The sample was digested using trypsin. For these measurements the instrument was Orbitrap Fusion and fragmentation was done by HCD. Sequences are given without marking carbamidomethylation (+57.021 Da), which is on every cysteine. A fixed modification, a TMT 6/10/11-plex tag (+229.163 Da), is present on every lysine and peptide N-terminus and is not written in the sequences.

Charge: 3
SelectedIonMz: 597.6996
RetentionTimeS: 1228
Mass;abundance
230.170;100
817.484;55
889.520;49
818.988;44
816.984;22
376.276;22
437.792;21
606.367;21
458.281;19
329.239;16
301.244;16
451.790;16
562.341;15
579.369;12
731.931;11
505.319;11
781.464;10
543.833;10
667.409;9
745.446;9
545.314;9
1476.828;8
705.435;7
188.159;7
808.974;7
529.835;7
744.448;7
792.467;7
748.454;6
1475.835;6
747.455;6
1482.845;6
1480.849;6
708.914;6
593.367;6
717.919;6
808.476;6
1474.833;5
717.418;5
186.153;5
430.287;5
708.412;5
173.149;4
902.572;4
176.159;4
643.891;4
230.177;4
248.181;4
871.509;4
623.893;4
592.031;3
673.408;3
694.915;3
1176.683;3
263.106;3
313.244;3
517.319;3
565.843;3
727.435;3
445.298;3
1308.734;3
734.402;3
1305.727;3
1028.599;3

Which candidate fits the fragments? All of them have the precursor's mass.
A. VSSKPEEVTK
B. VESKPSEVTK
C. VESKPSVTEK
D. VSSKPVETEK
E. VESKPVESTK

Answer: C

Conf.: near certain, 99%
Identified fragments:
| m/z | ion |
|---|---|
| 230.170 | intact tag |
| 301.244 | a1 |
| 329.239 | b1 |
| 376.276 | y1 |
| 430.287 | a2 |
| 451.790 | b4++ |
| 458.281 | b2 |
| 505.319 | y2 |
| 517.319 | a3 |
| 543.833 | b6++ |
| 545.314 | b3 |
| 593.367 | b7++ |
| 606.367 | y3 |
| 623.893 | y7++ |
| 643.891 | b8++ |
| 667.409 | y8++ |
| 705.435 | y4 |
| 708.412 | b9++ |
| 708.914 | b9++ iso1 |
| 731.931 | y9++ |
| 792.467 | y5 |
| 871.509 | y6-H2O |
| 889.520 | y6 |
| 902.572 | b4 |